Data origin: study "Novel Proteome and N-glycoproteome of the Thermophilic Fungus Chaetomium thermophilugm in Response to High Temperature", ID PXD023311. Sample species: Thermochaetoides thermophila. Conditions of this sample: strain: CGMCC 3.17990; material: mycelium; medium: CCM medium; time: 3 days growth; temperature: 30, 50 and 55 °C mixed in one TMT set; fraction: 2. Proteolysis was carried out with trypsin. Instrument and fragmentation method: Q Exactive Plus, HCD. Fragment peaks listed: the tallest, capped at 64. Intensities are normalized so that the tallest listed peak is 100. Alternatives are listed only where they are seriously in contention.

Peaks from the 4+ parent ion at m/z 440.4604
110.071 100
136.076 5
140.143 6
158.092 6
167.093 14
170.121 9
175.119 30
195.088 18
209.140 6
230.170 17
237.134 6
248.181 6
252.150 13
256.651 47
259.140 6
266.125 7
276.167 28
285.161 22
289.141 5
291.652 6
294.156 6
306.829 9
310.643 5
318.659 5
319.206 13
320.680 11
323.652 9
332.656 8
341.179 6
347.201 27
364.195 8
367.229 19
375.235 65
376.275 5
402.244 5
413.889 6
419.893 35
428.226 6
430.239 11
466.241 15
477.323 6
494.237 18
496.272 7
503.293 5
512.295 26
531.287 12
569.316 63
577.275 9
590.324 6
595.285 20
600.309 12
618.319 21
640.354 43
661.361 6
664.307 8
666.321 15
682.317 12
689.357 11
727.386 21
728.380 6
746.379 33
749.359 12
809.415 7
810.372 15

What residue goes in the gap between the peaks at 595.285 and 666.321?
The observed gap, 71.036, agrees with the residue mass of alanine (A), 71.037.

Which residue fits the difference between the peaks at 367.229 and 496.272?
Taking the difference yields 129.043, in agreement with glutamate (E), residue mass 129.043.

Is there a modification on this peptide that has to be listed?
Yes, it bears a TMT 6/10/11-plex tag on the N-terminus and oxidation on M8.

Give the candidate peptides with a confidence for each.
- [TMT6plex]-HEQGAGHM[Oxidation]AEGYAR [0.99]

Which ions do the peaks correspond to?
110.071 -> imm H | 175.119 -> y1+ | 595.285 -> y5+ | 367.229 -> b1+ | 230.170 -> tag ion | 466.241 -> y4+ | 666.321 -> y6+ | 749.359 -> y7-CH4SO+ | 577.275 -> y5-H2O+ | 809.415 -> b6+ | 266.125 -> internal-AGH | 496.272 -> b2+ | 341.179 -> b4++ | 158.092 -> y1-NH3+ | 289.141 -> y5-H2O++ | 136.076 -> imm Y

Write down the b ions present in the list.
b1, b2, b4 and b6.

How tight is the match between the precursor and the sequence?
Referenced to the computed m/z of 440.4599, the error is +1.0 ppm.

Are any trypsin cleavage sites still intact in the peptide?
No, none.